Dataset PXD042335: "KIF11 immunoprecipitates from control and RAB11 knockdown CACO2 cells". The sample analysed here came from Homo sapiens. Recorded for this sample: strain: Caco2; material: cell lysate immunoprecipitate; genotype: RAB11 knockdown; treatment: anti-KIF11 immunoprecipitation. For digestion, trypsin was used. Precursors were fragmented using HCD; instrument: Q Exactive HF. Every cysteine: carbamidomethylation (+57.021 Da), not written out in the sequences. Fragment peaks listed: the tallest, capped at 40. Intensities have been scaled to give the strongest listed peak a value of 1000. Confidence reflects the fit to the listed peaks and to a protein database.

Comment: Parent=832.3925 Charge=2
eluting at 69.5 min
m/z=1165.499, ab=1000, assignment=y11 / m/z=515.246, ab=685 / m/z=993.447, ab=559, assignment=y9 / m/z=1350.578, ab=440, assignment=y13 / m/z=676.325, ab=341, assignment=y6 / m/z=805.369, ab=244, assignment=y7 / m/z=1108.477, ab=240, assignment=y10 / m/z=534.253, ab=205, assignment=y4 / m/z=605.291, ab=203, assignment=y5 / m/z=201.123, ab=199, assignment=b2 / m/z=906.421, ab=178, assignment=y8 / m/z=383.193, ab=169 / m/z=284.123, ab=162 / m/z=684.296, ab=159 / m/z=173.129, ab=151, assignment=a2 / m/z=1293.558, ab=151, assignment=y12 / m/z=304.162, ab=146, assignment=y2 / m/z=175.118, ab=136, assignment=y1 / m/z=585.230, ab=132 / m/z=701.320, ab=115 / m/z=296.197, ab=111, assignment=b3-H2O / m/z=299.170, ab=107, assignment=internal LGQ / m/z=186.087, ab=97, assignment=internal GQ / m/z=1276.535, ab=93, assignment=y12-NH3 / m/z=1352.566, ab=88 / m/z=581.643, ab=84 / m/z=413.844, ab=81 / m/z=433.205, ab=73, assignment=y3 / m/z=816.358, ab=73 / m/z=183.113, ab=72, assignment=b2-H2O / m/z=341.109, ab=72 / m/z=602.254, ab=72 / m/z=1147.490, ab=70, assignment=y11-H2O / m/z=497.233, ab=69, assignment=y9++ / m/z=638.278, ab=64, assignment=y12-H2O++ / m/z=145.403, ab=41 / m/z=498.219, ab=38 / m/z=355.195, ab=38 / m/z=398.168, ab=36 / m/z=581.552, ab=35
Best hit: LSLGQGDSTEAATEER
How sure: very high
Modifications: none; Error: +0.5 ppm; Matched intensity: 70%; Cleavages seen: 14 of 15; Organism: Homo sapiens; Residues the ladder does not order: L1-S2